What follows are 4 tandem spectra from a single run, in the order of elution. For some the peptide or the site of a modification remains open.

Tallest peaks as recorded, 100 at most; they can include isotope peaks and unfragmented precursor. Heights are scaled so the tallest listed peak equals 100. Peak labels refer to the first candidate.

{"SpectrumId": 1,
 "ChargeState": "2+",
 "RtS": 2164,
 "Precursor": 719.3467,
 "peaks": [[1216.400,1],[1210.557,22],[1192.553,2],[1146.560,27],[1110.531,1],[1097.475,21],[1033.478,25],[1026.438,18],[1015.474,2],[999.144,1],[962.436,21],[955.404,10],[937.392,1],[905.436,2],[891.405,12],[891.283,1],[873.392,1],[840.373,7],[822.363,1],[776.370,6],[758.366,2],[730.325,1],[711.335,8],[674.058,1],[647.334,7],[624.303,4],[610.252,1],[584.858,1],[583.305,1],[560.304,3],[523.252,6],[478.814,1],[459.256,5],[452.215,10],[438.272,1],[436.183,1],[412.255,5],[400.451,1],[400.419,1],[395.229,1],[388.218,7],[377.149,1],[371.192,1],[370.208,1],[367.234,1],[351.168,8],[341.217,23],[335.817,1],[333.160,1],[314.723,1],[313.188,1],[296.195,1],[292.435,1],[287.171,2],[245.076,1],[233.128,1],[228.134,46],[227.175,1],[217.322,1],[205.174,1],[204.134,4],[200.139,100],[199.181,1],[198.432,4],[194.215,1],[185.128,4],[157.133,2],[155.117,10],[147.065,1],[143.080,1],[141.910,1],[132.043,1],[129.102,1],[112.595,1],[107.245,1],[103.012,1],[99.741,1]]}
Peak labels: 129.10 y1-H2O, 143.08 int(AA), 157.13 int(LA-CO), 185.13 int(LA), 199.18 int(IL-CO), 200.14 a2, 204.13 y2, 227.18 int(IL), 228.13 b2, 245.08 int(DE), 287.17 y3-CH4SO, 333.16 y3-H2O, 341.22 b3, 351.17 y3, 371.19 int(LAAD), 377.15 int(ATM(ox)G), 388.22 y4-CH4SO, 412.26 b4, 452.22 y4, 459.26 y5-CH4SO, 523.25 y5, 560.30 y6-CH4SO, 624.30 y6, 647.33 y7-CH4SO, 711.34 y7, 822.36 y8-H2O, 840.37 y8, 891.41 y9-CH4SO, 937.39 y9-H2O, 955.40 y9, 962.44 y10-CH4SO, 1026.44 y10, 1033.48 y11-CH4SO, 1097.48 y11, 1146.56 y12-CH4SO, 1192.55 y12-H2O, 1210.56 y12
Peptide: (cam)-GILAADESTATM(ox)GK (moderate, 65%)

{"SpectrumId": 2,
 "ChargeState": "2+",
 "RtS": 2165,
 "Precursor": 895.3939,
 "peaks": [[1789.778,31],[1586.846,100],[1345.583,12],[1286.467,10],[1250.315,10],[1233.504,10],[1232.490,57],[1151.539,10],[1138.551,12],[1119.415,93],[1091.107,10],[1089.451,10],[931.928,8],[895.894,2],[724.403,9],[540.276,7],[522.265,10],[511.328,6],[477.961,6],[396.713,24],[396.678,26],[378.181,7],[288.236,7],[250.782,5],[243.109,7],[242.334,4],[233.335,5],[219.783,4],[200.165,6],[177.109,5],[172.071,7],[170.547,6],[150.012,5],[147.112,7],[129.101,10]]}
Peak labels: 129.10 y1-H2O, 147.11 y1, 172.07 b2, 243.11 b3, 378.18 y3, 540.28 b6-H2O, 1119.42 y11, 1151.54 b13, 1232.49 y12, 1345.58 y13, 1789.78 p
Peptide: NGATTIIGGGDTATC(cam)C(cam)AK and a sodium ion in place of a proton (+21.982 Da), position not fixed by the fragments (weak, 40%)

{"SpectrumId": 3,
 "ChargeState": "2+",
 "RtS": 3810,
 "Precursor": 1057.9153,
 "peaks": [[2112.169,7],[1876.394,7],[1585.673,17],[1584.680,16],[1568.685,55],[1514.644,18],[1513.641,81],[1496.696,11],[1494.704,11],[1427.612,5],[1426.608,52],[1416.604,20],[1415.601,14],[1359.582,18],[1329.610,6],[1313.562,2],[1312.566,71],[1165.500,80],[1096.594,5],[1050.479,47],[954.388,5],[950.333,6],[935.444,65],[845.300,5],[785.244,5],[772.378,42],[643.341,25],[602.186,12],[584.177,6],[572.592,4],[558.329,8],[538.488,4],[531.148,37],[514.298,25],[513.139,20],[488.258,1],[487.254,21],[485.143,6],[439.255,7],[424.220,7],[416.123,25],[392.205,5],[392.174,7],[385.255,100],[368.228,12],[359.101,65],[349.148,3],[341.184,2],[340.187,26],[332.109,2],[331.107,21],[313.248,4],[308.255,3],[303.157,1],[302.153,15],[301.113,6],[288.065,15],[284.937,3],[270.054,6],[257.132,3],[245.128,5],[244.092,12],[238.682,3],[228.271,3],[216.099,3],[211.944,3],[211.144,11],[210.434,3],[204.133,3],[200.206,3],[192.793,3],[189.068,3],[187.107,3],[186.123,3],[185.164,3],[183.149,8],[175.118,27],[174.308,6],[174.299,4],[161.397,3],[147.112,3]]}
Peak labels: 175.12 y1, 183.15 int(PL-CO), 211.14 int(PL), 216.10 int(SGA), 244.09 int(AGD), 270.05 b3-H2O, 288.07 b3, 301.11 int(GAGD), 331.11 a4, 332.11 a4 M+1, 340.19 int(EPL), 349.15 int(SNF), 359.10 b4, 368.23 y3-NH3, 385.26 y3, 416.12 b5, 513.14 b6-H2O, 514.30 y4, 531.15 b6, 584.18 b7-H2O, 602.19 b7, 643.34 y5, 772.38 y6, 785.24 b9-H2O, 935.44 y7, 950.33 b10, 1050.48 y8, 1165.50 y9, 1312.57 y10, 1313.56 y10 M+1, 1426.61 y11, 1427.61 y11 M+1, 1513.64 y12, 1514.64 y12 M+1, 1584.68 y13, 1585.67 y13 M+1
Peptide: C(pyrocam)SGAGDASNFDDYEEEPLR (moderate, 70%)

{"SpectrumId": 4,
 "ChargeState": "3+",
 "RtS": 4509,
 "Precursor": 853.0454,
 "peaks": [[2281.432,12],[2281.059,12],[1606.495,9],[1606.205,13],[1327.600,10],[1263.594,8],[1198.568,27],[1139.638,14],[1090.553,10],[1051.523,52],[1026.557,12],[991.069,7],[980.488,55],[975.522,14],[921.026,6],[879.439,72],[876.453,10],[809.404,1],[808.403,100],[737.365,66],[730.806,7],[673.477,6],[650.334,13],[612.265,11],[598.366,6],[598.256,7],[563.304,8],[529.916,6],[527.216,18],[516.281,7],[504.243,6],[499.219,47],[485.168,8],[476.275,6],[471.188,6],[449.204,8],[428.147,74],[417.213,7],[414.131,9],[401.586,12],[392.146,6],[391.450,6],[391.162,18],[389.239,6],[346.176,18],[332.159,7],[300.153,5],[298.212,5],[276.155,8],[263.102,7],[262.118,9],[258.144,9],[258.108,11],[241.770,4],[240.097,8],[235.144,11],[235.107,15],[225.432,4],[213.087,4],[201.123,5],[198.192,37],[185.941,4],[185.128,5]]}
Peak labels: 185.13 int(AL), 201.12 int(SL), 235.11 int(DF-CO), 240.10 int(EQ-H2O), 258.11 int(EQ), 258.14 y2-H2O, 263.10 int(DF), 276.16 y2, 300.15 int(ALD), 389.24 y3, 391.16 int(M(ox)ATA), 392.15 int(DFE), 414.13 int(C(triox)YV), 428.15 b3, 476.28 y4, 485.17 int(C(triox)YVA), 499.22 a4, 527.22 b4, 563.30 y5, 598.26 b5, 650.33 y6, 737.37 y7, 808.40 y8, 809.40 y8 M+1, 879.44 y9, 980.49 y10, 1051.52 y11, 1198.57 y12, 1327.60 y13
Peptide: LC(triox)YVALDFEQEM(ox)ATAASSSSLEK (strong, 85%)
Precursor error: -4.1 ppm
Explained intensity: 68%
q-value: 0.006
Order not shown by the fragments: L1-Y3, L6-Q10, E22-K23

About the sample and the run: Species sampled: Schistosoma mansoni. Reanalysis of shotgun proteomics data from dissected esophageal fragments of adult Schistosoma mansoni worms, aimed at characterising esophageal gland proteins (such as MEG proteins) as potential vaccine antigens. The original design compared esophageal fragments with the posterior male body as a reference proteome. Sample conditions: material: esophageal fragment of adult worm; time: adult, 45 days after mouse infection. The protease here was trypsin. What were the spectra measured on? Q Exactive HF.